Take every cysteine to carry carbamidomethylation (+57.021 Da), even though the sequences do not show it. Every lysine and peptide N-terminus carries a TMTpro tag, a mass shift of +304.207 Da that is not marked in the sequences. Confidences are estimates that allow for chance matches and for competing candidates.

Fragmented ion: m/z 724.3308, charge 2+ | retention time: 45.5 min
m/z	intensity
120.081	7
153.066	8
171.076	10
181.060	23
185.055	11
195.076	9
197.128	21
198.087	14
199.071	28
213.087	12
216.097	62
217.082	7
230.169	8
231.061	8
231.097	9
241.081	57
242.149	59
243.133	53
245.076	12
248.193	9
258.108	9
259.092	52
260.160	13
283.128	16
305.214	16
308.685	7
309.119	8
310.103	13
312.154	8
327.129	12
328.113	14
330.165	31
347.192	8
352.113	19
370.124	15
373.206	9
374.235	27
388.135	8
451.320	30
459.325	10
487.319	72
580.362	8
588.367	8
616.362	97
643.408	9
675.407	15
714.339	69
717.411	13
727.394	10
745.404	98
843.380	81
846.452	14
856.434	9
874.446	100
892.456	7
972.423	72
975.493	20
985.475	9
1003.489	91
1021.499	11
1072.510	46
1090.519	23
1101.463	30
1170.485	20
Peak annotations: b5-H3PO4 874.446, b4-H3PO4 745.404, b3-H3PO4 616.362, b6-H3PO4 1003.489, b4 843.380, b5 972.423, b2-H3PO4 487.319, b3 714.339, internal-SQ 216.097, y2-H2O 242.149, internal-EE-H2O 241.081, y2-NH3 243.133, internal-EE 259.092, y3-NH3 330.165, b6 1101.463, internal-ES-H2O 199.071, b7-H3PO4 1090.519, b7-H2O 1170.485, tag ion 305.214, internal-EEE-H2O 370.124, internal-SQ-H2O 198.087, y2 260.160, internal-EE-CO 231.097, internal-EEE 388.135, y3 347.192, internal-ES 217.082
Candidates, best first:
1. S(+79.97)LEEEESQL (confidence 99%)
Formula: C51[13C]7H96N11[15N]2O27P
Bonds covered: 5 of 8
Neutral mass: 1446.647 Da

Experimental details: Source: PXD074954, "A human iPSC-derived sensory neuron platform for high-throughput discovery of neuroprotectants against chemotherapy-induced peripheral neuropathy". The sample was taken from Homo sapiens. Sample conditions: run type: fraction series; extract: Fe-NTA phosphopeptide enrichment; fraction: 5. Proteolysis was carried out with trypsin. Mass spectrometer Orbitrap Ascend, fragmentation HCD.